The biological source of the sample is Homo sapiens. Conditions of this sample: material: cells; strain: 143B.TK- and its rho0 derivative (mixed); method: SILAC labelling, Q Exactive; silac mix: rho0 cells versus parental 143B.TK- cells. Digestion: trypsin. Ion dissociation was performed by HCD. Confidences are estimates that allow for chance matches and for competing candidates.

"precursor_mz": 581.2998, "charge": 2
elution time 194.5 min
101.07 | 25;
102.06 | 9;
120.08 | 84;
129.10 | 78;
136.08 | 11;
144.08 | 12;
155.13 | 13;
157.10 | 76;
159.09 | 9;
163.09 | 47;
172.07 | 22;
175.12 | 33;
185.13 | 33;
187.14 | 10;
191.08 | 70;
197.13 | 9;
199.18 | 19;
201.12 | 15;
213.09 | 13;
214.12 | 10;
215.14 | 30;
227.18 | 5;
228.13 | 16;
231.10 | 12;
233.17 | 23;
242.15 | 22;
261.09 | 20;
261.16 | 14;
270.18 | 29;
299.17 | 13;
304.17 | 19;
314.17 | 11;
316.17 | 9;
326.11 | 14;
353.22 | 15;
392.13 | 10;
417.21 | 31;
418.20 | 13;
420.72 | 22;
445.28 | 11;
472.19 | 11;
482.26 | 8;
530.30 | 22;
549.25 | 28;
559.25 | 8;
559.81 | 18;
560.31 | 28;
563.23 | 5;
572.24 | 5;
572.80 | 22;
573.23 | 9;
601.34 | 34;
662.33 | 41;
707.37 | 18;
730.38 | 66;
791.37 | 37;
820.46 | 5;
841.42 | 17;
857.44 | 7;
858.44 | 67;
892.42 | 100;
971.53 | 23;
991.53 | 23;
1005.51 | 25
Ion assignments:
175.12,y1
304.17,y2
418.20,y3
549.25,y4
662.33,y5
791.37,y6
892.42,y7
1005.51,y8
157.10,b1
270.18,b2
858.44,b7
353.22,b3-H2O
482.26,b4-H2O
841.42,b7-NH3
129.10,a1
102.06,imm. E
Potential peptides:
  [+43.0058]-LITELMNER: 99%
PTMs: carbamylation on the N-terminus; Precursor error: -0.8 ppm; Explained intensity: 38%; Protein: DNA endonuclease RBBP8 (RBBP8, Q99708); Residues: 116-124; Residues the ladder does not order: none